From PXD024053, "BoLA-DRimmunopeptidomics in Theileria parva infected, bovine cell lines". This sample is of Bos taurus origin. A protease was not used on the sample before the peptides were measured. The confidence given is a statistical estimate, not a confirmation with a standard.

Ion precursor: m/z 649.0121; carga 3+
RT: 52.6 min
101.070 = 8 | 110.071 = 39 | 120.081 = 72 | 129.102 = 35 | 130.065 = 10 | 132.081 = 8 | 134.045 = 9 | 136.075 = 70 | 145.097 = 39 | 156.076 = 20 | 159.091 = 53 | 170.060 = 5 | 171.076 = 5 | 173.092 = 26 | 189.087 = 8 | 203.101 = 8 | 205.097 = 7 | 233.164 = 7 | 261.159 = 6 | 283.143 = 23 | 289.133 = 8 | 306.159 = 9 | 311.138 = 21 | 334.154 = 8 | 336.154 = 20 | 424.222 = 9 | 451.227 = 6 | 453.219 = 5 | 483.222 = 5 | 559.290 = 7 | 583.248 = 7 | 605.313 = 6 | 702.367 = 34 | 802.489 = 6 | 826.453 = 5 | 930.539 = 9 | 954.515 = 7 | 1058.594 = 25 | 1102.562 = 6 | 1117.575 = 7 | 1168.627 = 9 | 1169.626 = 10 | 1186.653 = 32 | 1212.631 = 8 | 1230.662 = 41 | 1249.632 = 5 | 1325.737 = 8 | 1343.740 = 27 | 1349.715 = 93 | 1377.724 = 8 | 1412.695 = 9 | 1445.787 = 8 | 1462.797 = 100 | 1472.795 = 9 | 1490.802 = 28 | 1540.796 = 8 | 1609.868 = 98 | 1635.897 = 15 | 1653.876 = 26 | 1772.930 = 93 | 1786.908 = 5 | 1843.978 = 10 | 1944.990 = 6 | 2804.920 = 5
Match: TAYFLYQQQGRLDKLT
Confidence: 0.99
Calculated monoisotopic mass: 1944.0105 Da | Precursor error: +2.0 ppm | Matched intensity: 58% | Bond coverage: 8 of 15 | Residues the ladder does not order: Q9-T16
Marked peaks: immonium Q at 101.07, immonium F at 120.08, immonium Y at 136.08, a2 at 145.10, b2 at 173.09, int FL-CO at 233.16, int FL at 261.16, int YF-CO at 283.14, int YF at 311.14, b3 at 336.15, int YFL at 424.22, b4 at 483.22, y8 at 930.54, y9 at 1058.59, y10-NH3 at 1169.63, y10 at 1186.65, y11 at 1349.72, y12 at 1462.80, y13 at 1609.87, y14 at 1772.93, y15 at 1843.98